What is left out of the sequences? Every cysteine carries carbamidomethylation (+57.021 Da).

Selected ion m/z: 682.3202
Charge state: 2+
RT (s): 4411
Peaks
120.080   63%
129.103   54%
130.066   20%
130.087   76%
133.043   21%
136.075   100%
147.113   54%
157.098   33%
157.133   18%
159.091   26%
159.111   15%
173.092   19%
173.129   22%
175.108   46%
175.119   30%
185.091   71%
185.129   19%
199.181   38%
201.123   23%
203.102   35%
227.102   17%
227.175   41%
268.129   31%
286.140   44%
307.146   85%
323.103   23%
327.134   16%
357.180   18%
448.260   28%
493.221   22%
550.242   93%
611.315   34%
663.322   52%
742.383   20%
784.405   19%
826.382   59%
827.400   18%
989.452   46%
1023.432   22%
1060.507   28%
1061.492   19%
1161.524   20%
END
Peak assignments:
147.113	y1 +K
307.146	y2 +C
493.221	y3 +W
550.242	y4 +G
663.322	y5 +I
826.382	y6 +Y
989.452	y7 +Y
1060.507	y8 +A
1161.524	y9 +T
203.102	b2 +TT
129.103	y1-H2O
130.087	y1-NH3
185.091	b2-H2O
286.140	b3-H2O
357.180	b4-H2O
175.108	a2
173.092	internal TA
327.134	internal YY
133.043	Imm-C(cam)
136.075	Imm-Y
159.091	Imm-W
Sequence: TTTAYYIGWCK 0.99
Calculated monoisotopic mass: 1362.6278 Da | Mass error: -1.4 ppm | Neutral mass: 1362.626 Da

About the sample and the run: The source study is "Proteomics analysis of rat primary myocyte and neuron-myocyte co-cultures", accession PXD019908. The material is from Rattus norvegicus. Sample conditions: material: neonatal cardiomyocyte and sympathetic neuron co-culture cells; treatment: co-culture with sympathetic stellate neurons. Digestion of the proteins employed trypsin. Mass spectrometer used: Q Exactive.